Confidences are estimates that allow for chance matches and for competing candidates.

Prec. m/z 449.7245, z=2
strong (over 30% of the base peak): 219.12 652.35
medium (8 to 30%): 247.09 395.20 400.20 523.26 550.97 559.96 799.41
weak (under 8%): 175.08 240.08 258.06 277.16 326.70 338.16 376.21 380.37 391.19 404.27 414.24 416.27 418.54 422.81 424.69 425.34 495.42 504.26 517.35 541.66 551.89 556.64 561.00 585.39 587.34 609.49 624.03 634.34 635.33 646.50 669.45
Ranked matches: {"VFEQGYR": "99%"}
Elemental formula: C41H59N11O12
Mass error: -0.0 ppm
Bonds covered: 6 of 6
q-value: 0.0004
Source protein: Germ cell-specific gene 1-like protein (Gsg1l, D3ZK93)
Protein positions: 244-250
Taxon: Rattus norvegicus
Precursor neutral mass: 897.434 Da
Peaks accounted for: y1 = 175.08 | a2 = 219.12 | b2 = 247.09 | y5++ = 326.70 | y2 = 338.16 | b3 = 376.21 | y3 = 395.20 | y6++ = 400.20 | b4 = 504.26 | y4 = 523.26 | y5-H2O = 634.34 | y5 = 652.35 | y6 = 799.41

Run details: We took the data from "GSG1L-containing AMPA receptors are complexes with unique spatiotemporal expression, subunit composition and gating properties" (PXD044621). The sample material stems from Rattus norvegicus. The sample: material: brain membranes; extract: affinity purified protein complexes, in-gel tryptic digest. Protein digestion was performed with trypsin. MS used: LTQ Orbitrap Elite. Low-resolution MS/MS; allow 0.5 m/z on fragment masses.